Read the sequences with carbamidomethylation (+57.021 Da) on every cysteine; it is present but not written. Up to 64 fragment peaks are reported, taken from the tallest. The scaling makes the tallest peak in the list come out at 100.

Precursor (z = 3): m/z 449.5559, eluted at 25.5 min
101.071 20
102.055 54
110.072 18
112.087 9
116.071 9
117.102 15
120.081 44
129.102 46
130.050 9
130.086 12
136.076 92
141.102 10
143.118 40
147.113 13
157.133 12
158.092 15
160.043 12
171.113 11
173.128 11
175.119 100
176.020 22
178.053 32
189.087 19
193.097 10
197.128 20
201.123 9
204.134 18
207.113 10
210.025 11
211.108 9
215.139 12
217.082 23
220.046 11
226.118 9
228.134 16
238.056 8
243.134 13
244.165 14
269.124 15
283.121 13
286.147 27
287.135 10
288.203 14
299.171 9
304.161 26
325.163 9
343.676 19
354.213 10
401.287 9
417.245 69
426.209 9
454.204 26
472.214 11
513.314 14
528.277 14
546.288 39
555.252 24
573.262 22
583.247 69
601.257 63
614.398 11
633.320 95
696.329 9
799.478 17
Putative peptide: EGREEISELER, 0.99
Modified residues: none; Theoretical neutral mass: 1345.6474 Da; Matched intensity: 51%; Cleavages seen: 7 of 10
Assignments:
101.071 20 ?
102.055 54 a1
110.072 18 ?
112.087 9 immonium R-NH3
116.071 9 ?
117.102 15 ?
120.081 44 ?
129.102 46 ?
130.050 9 ?
130.086 12 ?
136.076 92 ?
141.102 10 ?
143.118 40 ?
147.113 13 ?
157.133 12 ?
158.092 15 y1-NH3
160.043 12 ?
171.113 11 ?
173.128 11 int IS-CO
175.119 100 y1
176.020 22 ?
178.053 32 ?
189.087 19 int SE-CO
193.097 10 ?
197.128 20 ?
201.123 9 int IS
204.134 18 ?
207.113 10 ?
210.025 11 ?
211.108 9 ?
215.139 12 int EI-CO
217.082 23 int SE
220.046 11 ?
226.118 9 ?
228.134 16 ?
238.056 8 ?
243.134 13 int EI
244.165 14 ?
269.124 15 ?
283.121 13 ?
286.147 27 y2-H2O
287.135 10 y2-NH3
288.203 14 ?
299.171 9 ?
304.161 26 y2
325.163 9 b3-H2O
343.676 19 ?
354.213 10 ?
401.287 9 ?
417.245 69 y3
426.209 9 ?
454.204 26 b4-H2O
472.214 11 b4
513.314 14 ?
528.277 14 y4-H2O
546.288 39 y4
555.252 24 ?
573.262 22 a5
583.247 69 b5-H2O
601.257 63 b5
614.398 11 ?
633.320 95 y5
696.329 9 b6-H2O
799.478 17 ?

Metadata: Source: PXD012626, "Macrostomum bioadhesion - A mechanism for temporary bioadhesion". Sampled organism(s): Macrostomum lignano. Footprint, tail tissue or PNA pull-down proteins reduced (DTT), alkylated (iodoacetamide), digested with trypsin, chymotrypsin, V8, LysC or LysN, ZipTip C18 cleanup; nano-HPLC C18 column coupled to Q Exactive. Experimental condition: strain: DV1; material: adhesive footprints. The protease here was trypsin. Acquired on Q Exactive with HCD.